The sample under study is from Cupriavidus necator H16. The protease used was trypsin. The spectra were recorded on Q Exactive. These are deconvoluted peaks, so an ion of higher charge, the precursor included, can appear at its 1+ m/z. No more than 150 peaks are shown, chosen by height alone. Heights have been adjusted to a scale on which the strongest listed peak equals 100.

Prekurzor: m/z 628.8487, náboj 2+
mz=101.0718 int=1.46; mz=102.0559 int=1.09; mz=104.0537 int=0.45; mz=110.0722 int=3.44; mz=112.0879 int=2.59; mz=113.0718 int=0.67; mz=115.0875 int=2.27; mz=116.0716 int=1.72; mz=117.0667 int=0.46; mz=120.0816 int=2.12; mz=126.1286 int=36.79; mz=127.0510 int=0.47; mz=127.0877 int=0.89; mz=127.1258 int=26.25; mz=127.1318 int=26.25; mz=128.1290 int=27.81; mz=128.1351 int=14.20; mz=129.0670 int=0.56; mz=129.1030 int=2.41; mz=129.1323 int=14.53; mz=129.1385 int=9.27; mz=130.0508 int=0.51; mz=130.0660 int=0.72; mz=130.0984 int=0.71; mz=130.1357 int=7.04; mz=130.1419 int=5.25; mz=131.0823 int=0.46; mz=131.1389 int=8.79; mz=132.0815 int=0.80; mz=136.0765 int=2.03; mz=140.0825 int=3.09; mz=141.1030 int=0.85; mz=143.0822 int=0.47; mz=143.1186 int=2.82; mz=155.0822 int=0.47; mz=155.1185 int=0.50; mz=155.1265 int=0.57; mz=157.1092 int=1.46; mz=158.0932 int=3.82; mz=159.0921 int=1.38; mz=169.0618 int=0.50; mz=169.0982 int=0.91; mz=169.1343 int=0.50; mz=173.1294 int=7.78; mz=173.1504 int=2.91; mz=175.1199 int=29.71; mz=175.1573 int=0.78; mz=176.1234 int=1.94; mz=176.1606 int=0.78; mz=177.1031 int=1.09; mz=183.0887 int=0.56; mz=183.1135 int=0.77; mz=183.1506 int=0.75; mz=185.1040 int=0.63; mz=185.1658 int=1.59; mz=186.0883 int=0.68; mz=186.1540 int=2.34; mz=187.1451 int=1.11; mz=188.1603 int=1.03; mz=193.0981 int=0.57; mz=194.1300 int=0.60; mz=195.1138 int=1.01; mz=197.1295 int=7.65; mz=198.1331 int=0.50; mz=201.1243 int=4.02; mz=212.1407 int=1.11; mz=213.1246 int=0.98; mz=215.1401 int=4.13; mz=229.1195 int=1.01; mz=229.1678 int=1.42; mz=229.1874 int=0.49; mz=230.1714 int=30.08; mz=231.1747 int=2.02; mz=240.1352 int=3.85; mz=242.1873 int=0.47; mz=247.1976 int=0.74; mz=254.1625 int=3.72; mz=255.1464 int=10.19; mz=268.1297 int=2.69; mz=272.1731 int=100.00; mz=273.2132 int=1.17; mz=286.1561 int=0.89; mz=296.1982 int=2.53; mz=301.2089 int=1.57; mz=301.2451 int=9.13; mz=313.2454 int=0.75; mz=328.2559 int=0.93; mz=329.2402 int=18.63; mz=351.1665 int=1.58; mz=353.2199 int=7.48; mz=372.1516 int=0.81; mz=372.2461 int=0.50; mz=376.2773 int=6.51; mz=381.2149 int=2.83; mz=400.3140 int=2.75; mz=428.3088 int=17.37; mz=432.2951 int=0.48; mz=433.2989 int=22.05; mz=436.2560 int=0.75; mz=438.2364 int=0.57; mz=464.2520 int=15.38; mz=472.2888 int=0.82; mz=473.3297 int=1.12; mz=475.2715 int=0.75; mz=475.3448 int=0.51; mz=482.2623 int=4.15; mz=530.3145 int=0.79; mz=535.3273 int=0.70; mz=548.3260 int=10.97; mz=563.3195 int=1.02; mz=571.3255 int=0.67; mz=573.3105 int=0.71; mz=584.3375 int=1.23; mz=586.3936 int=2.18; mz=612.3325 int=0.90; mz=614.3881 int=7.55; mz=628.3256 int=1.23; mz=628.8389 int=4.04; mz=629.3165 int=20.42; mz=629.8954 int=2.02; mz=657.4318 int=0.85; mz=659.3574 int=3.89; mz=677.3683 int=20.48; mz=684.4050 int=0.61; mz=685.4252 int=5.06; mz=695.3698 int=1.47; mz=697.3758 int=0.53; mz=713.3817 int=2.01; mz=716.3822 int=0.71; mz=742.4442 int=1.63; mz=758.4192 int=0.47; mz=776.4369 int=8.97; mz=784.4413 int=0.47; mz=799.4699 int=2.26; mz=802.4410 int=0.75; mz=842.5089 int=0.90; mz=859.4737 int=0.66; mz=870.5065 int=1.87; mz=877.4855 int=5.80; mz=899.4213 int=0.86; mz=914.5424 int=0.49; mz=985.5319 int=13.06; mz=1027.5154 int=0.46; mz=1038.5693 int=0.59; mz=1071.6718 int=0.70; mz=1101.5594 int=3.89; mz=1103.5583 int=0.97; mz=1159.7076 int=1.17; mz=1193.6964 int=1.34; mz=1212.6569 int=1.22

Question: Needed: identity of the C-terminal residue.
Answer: Arginine [R].

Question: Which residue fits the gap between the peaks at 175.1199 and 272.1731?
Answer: The step is 97.0532; proline (P) has residue mass 97.0528 and matches it.

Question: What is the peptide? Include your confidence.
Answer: (tmt)-VVWAGGADPR
ID confidence: 99%
Not ruled out: none found

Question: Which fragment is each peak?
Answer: 175.12 y1, 272.17 y2, 329.24 b1, 428.31 b2, 614.39 b3, 685.43 b4, 742.44 b5, 799.47 b6, 870.51 b7, 985.53 b8, 157.11 y1-H2O, 158.09 y1-NH3, 254.16 y2-H2O, 255.15 y2-NH3, 301.25 a1, 400.31 a2, 586.39 a3, 657.43 a4, 842.51 a7, 101.07 internal AG-CO, 129.07 internal AG, 186.09 internal AGG, 286.16 internal VW, 112.09 immonium R-NH3, 159.09 immonium W, 230.17 whole tag, 126.13 reporter ion, 127.13 reporter ion, 127.13 reporter ion, 128.13 reporter ion, 128.14 reporter ion, 129.13 reporter ion, 129.14 reporter ion, 130.14 reporter ion, 130.14 reporter ion, 131.14 reporter ion, 176.12 y1 13C, 231.17 whole tag 13C

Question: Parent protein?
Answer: Glutathione hydrolase proenzyme (ggt, Q0KCN2), residues 609 to 618.

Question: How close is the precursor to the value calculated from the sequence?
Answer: The theoretical value, m/z 628.8511, yields a relative error of -3.8 ppm.

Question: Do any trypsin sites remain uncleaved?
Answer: None present.

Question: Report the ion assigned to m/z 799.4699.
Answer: Peak at m/z 799.4699, assigned b6: the first 6 residues (VVWAGG), charge 1+.